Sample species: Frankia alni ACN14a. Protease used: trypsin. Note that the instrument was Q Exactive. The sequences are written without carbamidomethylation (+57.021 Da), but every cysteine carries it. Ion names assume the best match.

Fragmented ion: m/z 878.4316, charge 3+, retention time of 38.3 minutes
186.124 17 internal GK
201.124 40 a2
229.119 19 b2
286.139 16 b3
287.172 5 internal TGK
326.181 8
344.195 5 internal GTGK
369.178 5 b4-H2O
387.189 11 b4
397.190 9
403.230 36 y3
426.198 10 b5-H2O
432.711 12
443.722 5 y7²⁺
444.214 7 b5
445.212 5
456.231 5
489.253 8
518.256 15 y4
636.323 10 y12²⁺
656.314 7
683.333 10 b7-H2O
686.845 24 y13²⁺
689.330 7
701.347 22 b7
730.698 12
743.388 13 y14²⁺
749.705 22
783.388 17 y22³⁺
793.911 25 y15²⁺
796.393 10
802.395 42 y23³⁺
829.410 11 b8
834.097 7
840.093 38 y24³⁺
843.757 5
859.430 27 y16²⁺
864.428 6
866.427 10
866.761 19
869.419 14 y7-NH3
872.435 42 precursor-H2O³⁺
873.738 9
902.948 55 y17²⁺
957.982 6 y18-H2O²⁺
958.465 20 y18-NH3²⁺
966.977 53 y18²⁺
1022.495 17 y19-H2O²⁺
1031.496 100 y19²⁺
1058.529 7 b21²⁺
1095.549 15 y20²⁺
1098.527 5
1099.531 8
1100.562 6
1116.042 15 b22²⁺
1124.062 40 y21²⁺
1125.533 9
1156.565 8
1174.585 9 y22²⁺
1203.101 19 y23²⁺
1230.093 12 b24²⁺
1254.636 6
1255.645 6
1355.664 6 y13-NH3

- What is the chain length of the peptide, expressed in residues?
  Peptide length = 25 residues.

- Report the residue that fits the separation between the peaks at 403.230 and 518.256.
  The peaks are 115.026 apart, matching aspartate (D) with residue mass 115.027.

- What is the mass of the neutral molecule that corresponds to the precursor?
  2632.273 Da, found by subtracting 1.00728 from the m/z and multiplying the difference by 3.

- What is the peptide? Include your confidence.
  DLGTGKEQSMTITGGSALPRDDIDR
P(correct): 99%